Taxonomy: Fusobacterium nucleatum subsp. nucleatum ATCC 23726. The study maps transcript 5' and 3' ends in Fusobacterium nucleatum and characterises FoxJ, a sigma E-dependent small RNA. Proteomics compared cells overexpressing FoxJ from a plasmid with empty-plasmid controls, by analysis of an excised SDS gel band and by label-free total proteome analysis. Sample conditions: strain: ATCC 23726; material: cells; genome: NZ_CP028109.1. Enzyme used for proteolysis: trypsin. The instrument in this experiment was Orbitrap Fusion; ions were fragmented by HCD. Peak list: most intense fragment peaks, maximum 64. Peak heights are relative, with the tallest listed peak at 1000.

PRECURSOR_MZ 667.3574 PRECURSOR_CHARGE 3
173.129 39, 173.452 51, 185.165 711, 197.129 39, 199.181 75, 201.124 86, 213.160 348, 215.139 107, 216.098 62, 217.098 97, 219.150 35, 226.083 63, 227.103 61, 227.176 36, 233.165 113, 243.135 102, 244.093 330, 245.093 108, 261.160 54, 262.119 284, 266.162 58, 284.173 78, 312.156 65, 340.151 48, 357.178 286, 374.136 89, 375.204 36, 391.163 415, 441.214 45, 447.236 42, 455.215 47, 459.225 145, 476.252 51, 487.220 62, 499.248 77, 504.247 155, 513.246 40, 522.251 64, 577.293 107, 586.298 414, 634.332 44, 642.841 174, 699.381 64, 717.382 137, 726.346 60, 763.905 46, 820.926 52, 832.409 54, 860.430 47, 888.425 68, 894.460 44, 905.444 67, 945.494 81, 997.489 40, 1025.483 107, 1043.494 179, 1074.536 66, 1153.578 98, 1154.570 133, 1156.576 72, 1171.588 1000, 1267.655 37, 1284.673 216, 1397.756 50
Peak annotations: 284.173 [y2 +HK], 447.236 [y3 +Y], 717.382 [y5 +RN], 832.409 [y6 +D], 945.494 [y7 +I], 1074.536 [y8 +E], 1171.588 [y9 +P], 586.298 [y9^2], 1284.673 [y10 +L], 642.841 [y10^2], 1397.756 [y11 +I], 699.381 [y11^2], 763.905 [y12^2 +E], 820.926 [y13^2 +N], 894.460 [y14^2 +F], 213.160 [b2 +VL], 266.162 [y2-18], 1153.578 [y9-18], 1154.570 [y9-17], 577.293 [y9-18^2], 1267.655 [y10-17], 634.332 [y10-17^2], 185.165 [a2], 199.181 [internal IL-28], 215.139 [internal EI-28], 216.098 [internal NE-28], 226.083 [internal NE-18], 227.103 [internal PE], 227.176 [internal IL], 233.165 [internal LF-28], 243.135 [internal EI], 244.093 [internal NE], 261.160 [internal LF], 262.119 [internal FN], 357.178 [internal NEI], 375.204 [internal LFN], 391.163 [internal FNE], 455.215 [internal PEID], 504.247 [internal LFNE]
Plausible peptides:
1. VLFNEILPEIDRNYHK: 99%
Modified residues: none
Formula: C92H142N24O26
Calculated mass: 1999.0527 Da
Matched intensity: 78%
Backbone bonds with an ion: 12 of 15
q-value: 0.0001
Protein: DNA-directed RNA polymerase subunit beta' (rpoC, Q8RHI7)
Residues: 553-568
Stretches of unproven order: V1-L2, R12-N13, H15-K16